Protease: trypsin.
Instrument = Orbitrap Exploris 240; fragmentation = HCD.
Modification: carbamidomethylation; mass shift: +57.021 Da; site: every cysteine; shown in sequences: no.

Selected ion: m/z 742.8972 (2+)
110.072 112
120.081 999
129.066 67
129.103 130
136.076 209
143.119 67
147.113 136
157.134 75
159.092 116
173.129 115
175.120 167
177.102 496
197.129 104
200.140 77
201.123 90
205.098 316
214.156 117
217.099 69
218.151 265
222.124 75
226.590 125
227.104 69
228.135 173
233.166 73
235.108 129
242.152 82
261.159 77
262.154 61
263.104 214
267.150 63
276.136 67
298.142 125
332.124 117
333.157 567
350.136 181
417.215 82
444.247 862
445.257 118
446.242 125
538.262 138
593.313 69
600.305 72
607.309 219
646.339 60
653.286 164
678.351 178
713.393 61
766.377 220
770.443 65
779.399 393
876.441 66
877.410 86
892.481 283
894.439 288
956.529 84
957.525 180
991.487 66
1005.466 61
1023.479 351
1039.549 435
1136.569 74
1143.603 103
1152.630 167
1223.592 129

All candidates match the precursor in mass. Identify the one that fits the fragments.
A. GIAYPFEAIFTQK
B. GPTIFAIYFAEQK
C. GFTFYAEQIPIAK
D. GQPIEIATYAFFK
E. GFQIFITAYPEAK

GFQIFITAYPEAK, listed as E.

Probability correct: 99%
Peak assignments: 120.081 = immonium F | 129.103 = y1-H2O | 136.076 = immonium Y | 147.113 = y1 | 177.102 = a2 | 200.140 = y2-H2O | 201.123 = y2-NH3 | 205.098 = b2 | 214.156 = QI-CO internal | 218.151 = y2 | 227.104 = PE internal | 233.166 = IF-CO internal | 235.108 = AY internal | 242.152 = QI internal | 261.159 = IF internal | 276.136 = FQ internal | 298.142 = PEA internal | 333.157 = b3 | 444.247 = y4 | 446.242 = b4 | 593.313 = b5 | 607.309 = y5 | 678.351 = y6 | 779.399 = y7 | 892.481 = y8 | 1039.549 = y9 | 1152.630 = y10
Further peaks fit a co-eluting peptide: FDSLEQLDEFSR (2+), giving 175.120 = y1 | 262.154 = y2 | 263.104 = b2 | 350.136 = b3 | 538.262 = y4 | 766.377 = y6 | 894.439 = y7 | 1023.479 = y8 | 1136.569 = y9 | 1223.592 = y10